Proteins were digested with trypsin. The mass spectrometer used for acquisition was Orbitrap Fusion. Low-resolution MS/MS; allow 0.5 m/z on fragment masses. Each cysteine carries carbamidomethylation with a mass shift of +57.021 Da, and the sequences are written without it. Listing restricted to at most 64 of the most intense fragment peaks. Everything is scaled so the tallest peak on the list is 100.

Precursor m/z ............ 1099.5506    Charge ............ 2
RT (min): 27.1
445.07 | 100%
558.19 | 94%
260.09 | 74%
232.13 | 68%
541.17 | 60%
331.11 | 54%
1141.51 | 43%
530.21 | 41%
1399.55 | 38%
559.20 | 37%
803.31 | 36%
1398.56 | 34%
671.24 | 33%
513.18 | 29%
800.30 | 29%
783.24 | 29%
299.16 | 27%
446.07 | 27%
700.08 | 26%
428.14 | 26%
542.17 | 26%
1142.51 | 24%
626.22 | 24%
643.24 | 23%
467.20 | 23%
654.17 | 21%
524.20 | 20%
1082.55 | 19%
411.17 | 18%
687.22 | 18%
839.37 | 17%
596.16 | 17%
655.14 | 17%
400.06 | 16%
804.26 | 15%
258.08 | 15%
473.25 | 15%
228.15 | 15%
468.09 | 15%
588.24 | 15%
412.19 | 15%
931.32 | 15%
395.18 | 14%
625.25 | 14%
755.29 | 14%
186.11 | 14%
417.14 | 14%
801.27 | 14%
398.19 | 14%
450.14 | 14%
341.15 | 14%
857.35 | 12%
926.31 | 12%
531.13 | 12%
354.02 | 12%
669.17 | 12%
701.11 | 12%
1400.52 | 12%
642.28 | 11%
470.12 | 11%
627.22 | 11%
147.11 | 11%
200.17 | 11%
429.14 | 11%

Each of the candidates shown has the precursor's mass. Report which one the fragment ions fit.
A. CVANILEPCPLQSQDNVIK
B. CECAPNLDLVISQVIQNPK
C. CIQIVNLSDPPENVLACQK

It is A, CVANILEPCPLQSQDNVIK.

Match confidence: very high
Ions assigned: 147.11 is y1+ | 232.13 is a2+ | 260.09 is y2+ | 331.11 is b3+ | 341.15 is y3-H2O+ | 417.14 is a4+ | 428.14 is b4-NH3+ | 445.07 is b4+ | 446.07 is b4+ M+1 | 473.25 is y4+ | 530.21 is a5+ | 541.17 is b5-NH3+ | 542.17 is b5-NH3+ M+1 | 558.19 is b5+ | 559.20 is b5+ M+1 | 588.24 is y5+ | 643.24 is a6+ | 654.17 is b6-NH3+ | 671.24 is b6+ | 783.24 is b7-NH3+ | 800.30 is b7+ | 801.27 is b7+ M+1 | 803.31 is y7+ | 804.26 is y7+ M+1 | 931.32 is y8+ | 1141.51 is y10+ | 1142.51 is y10+ M+1 | 1398.56 is y12+